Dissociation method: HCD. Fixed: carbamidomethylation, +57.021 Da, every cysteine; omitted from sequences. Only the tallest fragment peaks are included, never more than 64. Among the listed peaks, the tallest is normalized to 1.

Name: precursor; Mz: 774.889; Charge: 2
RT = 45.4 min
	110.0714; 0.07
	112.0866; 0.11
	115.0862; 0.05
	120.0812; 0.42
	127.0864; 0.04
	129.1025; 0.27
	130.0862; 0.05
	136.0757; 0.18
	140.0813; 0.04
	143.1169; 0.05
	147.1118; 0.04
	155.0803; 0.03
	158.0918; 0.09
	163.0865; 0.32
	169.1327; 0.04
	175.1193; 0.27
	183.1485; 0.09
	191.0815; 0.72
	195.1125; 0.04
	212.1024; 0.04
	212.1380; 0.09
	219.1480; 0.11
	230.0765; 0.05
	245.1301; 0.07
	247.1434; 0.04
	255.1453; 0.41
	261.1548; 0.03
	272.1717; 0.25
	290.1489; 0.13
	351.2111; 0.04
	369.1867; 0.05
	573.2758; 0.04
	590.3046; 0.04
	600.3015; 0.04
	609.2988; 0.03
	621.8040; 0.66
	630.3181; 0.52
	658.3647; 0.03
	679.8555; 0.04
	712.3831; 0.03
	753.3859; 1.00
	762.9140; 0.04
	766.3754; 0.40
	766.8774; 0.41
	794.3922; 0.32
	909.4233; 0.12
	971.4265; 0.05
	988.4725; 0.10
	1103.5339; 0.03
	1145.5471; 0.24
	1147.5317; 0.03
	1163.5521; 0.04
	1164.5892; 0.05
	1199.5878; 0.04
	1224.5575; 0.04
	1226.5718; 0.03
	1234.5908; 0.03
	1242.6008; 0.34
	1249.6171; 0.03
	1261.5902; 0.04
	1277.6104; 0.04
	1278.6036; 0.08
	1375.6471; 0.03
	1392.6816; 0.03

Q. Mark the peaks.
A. 175.1193 -> y1+ | 272.1717 -> y2+ | 590.3046 -> y5+ | 369.1867 -> y6++ | 794.3922 -> y7+ | 909.4233 -> y8+ | 630.3181 -> y11++ | 679.8555 -> y12++ | 191.0815 -> b1+ | 290.1489 -> b2+ | 1163.5521 -> b10+ | 1277.6104 -> b11+ | 158.0918 -> y1-NH3+ | 255.1453 -> y2-NH3+ | 573.2758 -> y5-NH3+ | 1242.6008 -> y11-NH3+ | 621.8040 -> y11-NH3++ | 1145.5471 -> b10-H2O+ | 163.0865 -> a1+ | 1249.6171 -> a11+ | 766.3754 -> precursor-NH3++ | 195.1125 -> int. PP | 212.1024 -> int. NP | 351.2111 -> int. PPR | 112.0866 -> immonium R-NH3 | 120.0812 -> immonium F | 766.8774 -> precursor-NH3++ isotope

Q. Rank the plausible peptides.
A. (+43.01)-FVPPRDGFFGNPR
Confidence in the match: 0.99
Next best: none in contention

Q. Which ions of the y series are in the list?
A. y1, y2, y5, y6, y7, y8, y11 and y12.

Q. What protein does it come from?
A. Immunoglobulin heavy constant mu (IGHM, P01871), residues 116 to 128; it is shared, with other genes numbering 1.

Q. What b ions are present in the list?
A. b1, b2, b10 and b11.

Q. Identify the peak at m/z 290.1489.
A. You are looking at b2+ at m/z 290.1489, which corresponds to the first 2 residues (FV), charge 1+.